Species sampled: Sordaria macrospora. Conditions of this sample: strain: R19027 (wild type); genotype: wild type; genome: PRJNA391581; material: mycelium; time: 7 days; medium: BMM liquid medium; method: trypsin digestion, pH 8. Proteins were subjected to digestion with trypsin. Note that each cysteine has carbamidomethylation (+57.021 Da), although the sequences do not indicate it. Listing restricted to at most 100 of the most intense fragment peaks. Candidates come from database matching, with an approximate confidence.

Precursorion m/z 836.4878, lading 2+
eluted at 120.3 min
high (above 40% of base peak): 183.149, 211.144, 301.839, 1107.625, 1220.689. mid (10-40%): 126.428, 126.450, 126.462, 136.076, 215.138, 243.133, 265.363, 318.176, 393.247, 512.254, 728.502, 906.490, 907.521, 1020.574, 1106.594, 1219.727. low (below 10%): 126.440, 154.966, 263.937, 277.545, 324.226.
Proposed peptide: LEPILSIFQSLLNGK
Posterior probability: 0.90
Monoisotopic mass: 1670.9607 Da
Error: +0.2 ppm
Backbone bonds with an ion: 4 of 14
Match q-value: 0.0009
Protein match: Importin N-terminal domain-containing protein (SMACR_04482, A0A8S9A044)
Protein positions: 717-731
Protein's organism: Sordaria macrospora
Observed mass: 1670.961 Da
Order not fixed by the main ion series: L1-E2, P3-I4, L5-I7, F8-L12, N13-K15
What each peak is: a2 215.14, b2 243.13, y3 318.18, y8 906.49, y11 1219.73